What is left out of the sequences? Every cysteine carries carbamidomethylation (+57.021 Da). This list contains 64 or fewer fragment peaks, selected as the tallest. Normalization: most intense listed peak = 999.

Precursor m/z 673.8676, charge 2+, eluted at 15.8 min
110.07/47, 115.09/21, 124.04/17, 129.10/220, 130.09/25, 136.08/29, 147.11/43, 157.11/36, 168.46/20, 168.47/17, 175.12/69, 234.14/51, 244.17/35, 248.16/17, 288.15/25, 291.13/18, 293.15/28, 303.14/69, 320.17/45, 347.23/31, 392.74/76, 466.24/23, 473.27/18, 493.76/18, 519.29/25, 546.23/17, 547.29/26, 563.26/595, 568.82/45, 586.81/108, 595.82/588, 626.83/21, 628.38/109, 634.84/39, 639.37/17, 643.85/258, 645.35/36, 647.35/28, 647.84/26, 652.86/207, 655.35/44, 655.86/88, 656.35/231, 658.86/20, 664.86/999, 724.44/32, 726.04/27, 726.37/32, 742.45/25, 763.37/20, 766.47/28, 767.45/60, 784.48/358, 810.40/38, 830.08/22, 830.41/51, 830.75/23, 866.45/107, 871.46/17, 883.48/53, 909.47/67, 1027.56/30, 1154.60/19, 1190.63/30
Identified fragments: 175.12 y(1), 784.48 y(7), 392.74 y(7)(2+), 1027.56 y(10), 320.17 b(2), 563.26 b(5), 830.41 b(8), 493.76 b(9)(2+), 586.81 b(11)(2+), 157.11 y(1)-18, 766.47 y(7)-18, 767.45 y(7)-17, 303.14 b(2)-17, 546.23 b(5)-17, 1154.60 b(11)-18, 664.86 p-18(2+), 136.08 Imm-Y
Match: YRGADGPLRVSR, probability 0.90
Modifications: none | Chemical formula: C57H95N21O17 | Calculated mass: 1345.7215 Da | Stretches of unproven order: Y1-R2, G3-D5, G6-L8, V10-S11

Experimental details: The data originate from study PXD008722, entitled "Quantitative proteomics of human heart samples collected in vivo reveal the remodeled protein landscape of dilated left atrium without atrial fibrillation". Taxonomy: Homo sapiens. Sample details: material: right atrium biopsy; clinical group: mitral valve regurgitation; fraction: 3. The protease here was trypsin. Fragmentation: HCD; instrument: Q Exactive.